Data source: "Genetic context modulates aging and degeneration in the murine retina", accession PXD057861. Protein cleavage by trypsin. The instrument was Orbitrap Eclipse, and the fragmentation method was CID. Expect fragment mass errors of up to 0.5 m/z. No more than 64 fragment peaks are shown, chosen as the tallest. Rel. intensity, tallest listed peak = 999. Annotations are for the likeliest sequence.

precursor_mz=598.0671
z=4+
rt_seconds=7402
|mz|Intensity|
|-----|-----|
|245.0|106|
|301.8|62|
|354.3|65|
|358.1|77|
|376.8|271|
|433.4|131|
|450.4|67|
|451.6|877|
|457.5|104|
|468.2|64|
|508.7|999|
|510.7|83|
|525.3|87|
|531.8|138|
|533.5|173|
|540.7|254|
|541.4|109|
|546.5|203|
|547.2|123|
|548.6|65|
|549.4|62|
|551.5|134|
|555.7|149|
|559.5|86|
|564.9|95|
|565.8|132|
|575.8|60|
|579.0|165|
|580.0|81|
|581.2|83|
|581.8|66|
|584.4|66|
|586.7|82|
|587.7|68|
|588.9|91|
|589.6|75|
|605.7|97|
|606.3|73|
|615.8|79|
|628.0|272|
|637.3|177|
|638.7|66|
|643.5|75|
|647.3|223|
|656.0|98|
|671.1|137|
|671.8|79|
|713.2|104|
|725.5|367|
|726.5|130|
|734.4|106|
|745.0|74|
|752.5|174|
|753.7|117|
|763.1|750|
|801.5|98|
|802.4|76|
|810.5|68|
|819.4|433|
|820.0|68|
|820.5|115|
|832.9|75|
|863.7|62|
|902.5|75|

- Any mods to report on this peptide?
  Yes, it is modified: a TMTpro tag on the N-terminus and a TMTpro tag on K16.

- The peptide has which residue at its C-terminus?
  Lysine, symbol K.

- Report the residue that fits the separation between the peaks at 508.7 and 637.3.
  They sit 128.6 apart, and that matches glutamate (E) (residue mass 129.0).

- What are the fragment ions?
  451.6 y1
508.7 y2
637.3 y3
752.5 y4
376.8 y4++
832.9 y12++
551.5 b2
725.5 b4
763.1 b11++
819.4 b12++
533.5 b2-H2O
433.4 y1-H2O or y5++
726.5 b4 M+1

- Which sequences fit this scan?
  [TMTpro]-FVSSPEEVMDVIDEGK[TMTpro] [confident, 99%]

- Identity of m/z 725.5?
  The annotation at m/z 725.5 is b4, which stands for the first 4 residues (FVSS), charge 1+.

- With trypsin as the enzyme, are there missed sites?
  Count: 0.

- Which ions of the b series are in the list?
  b2, b4, b11 and b12.

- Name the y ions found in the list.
  y1, y2, y3, y4 and y12.